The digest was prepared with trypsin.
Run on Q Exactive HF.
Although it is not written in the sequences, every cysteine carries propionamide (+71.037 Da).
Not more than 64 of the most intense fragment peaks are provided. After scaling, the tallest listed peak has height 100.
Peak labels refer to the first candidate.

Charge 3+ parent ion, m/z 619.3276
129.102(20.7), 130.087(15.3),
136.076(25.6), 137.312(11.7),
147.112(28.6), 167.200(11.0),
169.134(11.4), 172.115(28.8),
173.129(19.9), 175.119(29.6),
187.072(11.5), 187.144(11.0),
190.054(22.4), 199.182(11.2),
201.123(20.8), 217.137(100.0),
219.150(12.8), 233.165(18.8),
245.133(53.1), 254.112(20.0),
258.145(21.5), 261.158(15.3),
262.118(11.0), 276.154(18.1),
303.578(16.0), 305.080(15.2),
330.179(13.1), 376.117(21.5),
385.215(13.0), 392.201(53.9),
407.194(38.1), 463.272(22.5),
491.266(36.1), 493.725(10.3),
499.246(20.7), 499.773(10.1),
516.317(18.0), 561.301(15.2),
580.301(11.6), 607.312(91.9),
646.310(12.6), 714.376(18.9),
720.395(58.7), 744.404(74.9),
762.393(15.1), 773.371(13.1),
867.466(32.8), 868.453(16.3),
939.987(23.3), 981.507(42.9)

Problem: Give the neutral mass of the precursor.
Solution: The value is 1854.961 Da, the product of (m/z − 1.00728) and 3.

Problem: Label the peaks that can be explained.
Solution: 147.112 [y(1)] | 276.154 [y(2)] | 407.194 [y(3)] | 607.312 [y(5)] | 720.395 [y(6)] | 867.466 [y(7)] | 981.507 [y(8)] | 245.133 [b(2)] | 392.201 [b(3)] | 491.266 [b(4)] | 762.393 [b(7)] | 129.102 [y(1)-H2O] | 130.087 [y(1)-NH3] | 258.145 [y(2)-H2O] | 217.137 [a(2)] | 463.272 [a(4)] | 173.129 [internal SL-CO] | 201.123 [internal SL] | 233.165 [internal IF-CO] | 261.158 [internal IF] | 262.118 [internal NF]

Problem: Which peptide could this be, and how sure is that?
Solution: MIFVPSSLNFLSLMEK (99%)

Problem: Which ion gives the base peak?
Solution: The ion observed at m/z 217.137 is a(2). It represents the first 2 residues (MI), charge 1+, minus CO.